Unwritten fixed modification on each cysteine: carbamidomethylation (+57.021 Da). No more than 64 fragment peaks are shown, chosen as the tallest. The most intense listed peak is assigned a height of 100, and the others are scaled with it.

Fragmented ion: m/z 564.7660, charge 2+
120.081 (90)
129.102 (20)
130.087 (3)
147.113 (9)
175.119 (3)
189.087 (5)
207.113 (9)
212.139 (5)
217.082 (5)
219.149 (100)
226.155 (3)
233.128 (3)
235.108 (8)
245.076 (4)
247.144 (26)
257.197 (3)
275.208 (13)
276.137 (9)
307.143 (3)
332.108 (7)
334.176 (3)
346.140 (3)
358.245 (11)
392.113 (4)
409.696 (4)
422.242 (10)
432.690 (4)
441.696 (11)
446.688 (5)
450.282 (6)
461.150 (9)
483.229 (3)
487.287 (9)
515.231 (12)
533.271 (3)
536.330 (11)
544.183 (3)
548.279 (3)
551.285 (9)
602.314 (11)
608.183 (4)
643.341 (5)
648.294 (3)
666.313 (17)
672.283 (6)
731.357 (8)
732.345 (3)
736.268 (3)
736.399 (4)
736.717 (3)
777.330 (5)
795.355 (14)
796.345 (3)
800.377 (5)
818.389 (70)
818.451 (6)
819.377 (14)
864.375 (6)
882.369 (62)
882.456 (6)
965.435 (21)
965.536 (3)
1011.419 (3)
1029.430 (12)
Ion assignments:
a2 219.149
imm. F 120.081
y7-CH4SO 818.389
b2 247.144
y1-H2O 129.102
y5 666.313
y6 795.355
y2 275.208
y8++ 515.231
y7++ 441.696
y5-CH4SO 602.314
y3-CH4SO 358.245
y3 422.242
int. SEDE 461.150
y4-CH4SO 487.287
int. FS-CO 207.113
y4 551.285
y1 147.113
int. M[Oxidation]K 276.137
y6-CH4SO 731.357
int. FS 235.108
int. SED 332.108
y7-H2O 864.375
int. SE-CO 189.087
int. SE 217.082
int. DEM[Oxidation] 392.113
y7-CH4SO++ 409.696
int. ED 245.076
y7-H2O++ 432.690
y8-CH4SO++ 483.229
y1-NH3 130.087
b3 334.176
y4-H2O 533.271
y2-H2O 257.197
Candidate: VFSEDEM[Oxidation]KK (prob. 99%)
Formula: C48H77N11O18S | Monoisotopic mass: 1127.5169 Da | Mass error: +0.5 ppm | From protein: Carbamoyl-phosphate synthase [ammonia], mitochondrial (CPS1, P31327) | Precursor neutral mass: 1127.517 Da

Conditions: Sample: Homo sapiens. Sample conditions: clinical group: histologically normal; time: fetal; material: liver; extract: basic reversed-phase peptide fractionation; method: basic reversed-phase fractionation, LTQ Orbitrap Elite; fraction: 17. Peptides were fragmented with HCD.